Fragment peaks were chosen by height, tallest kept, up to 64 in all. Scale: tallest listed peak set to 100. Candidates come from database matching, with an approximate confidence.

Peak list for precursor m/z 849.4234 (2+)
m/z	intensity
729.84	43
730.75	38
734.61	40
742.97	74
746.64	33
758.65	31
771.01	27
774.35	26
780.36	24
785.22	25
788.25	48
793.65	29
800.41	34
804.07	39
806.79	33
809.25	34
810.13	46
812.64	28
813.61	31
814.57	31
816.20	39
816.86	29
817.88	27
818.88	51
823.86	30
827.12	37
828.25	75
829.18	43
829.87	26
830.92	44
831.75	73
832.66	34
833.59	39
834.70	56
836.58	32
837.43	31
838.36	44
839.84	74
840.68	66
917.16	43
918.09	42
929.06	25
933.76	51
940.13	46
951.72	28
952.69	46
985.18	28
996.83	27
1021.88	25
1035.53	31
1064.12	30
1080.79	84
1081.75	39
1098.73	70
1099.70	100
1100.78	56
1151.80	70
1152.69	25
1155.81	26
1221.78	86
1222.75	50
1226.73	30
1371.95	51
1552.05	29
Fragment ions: y8+ = 933.76, y9+ +F = 1080.79, y10+ +A = 1151.80, y12+ +GY = 1371.95, b14+ = 1552.05, y9+ isotope = 1081.75, y10+ isotope = 1152.69
First choice: NVLGYAFSNEEEVVK (prob. 0.90)
Mods: none
Mass error: +0.8 ppm
Matched intensity: 13%
Backbone bonds with an ion: 5 of 14

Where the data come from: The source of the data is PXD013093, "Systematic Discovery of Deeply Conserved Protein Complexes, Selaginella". The sample is from Selaginella moellendorffii. Recorded for this sample: run type: fraction series; material: green tissue; extract: native protein extract, size exclusion chromatography; fraction: SEC fraction 04. Proteolytic enzyme: trypsin. Spectrometer: Orbitrap Fusion Lumos. Low-resolution MS/MS; allow 0.5 m/z on fragment masses.